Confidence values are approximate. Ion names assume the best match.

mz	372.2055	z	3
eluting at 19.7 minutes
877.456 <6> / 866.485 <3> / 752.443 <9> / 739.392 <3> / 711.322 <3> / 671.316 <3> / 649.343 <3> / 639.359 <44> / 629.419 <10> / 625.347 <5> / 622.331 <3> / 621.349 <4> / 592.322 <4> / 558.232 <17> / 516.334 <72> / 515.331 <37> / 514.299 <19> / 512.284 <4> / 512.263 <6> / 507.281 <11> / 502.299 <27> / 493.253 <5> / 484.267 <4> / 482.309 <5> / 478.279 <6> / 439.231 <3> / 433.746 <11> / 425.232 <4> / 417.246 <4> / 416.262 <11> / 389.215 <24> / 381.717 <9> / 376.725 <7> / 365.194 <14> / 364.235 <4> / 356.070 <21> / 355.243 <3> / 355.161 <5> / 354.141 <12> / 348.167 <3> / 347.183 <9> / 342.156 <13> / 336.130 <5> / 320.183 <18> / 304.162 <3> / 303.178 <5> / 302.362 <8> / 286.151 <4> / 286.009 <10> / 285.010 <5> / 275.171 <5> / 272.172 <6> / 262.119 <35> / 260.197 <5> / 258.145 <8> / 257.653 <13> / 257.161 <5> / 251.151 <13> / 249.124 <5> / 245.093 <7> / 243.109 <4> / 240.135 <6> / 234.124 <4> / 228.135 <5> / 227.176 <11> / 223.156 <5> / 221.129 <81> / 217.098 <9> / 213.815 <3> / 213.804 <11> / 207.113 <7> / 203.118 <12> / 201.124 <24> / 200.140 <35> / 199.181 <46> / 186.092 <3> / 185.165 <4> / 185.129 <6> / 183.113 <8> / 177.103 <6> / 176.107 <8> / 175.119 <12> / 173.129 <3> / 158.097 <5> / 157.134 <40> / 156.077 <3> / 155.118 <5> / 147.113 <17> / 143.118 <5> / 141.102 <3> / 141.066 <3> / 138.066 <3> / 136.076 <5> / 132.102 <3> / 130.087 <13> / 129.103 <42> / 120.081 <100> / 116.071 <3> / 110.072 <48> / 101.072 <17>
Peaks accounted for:
  101.072 Q immonium
  110.072 H immonium
  120.081 F immonium
  129.103 y1-H2O
  130.087 y1-NH3
  147.113 y1
  221.129 a2
  249.124 b2
  257.161 y2-H2O
  258.145 y2-NH3
  275.171 y2
  320.183 y5^2
  364.235 int(IHL)
  365.194 int(NIH)
  376.725 y6^2
  389.215 y3
  425.232 y7-NH3^2
  433.746 y7^2
  478.279 int(NIHL)
  493.253 int(HLNQ)
  502.299 y4
  507.281 y8^2
  512.263 int(FNIH)
  622.331 y5-NH3
  639.359 y5
  752.443 y6
  866.485 y7
Proposed peptide: TFNIHLNQK
Assignment confidence: 0.99
Formula: C50H79N15O14; Calculated mass: 1113.5931 Da; Mass error: +1.4 ppm; Bond coverage: 8 of 8; Observed mass: 1113.595 Da; Order taken from the database: none

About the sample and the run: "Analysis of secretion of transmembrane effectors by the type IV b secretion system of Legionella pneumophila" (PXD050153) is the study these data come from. The sample under study is from Legionella pneumophila. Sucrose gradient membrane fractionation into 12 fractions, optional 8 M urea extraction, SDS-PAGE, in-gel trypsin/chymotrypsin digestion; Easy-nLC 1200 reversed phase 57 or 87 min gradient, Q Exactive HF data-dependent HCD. For digestion, trypsin was used. Fragmentation by HCD.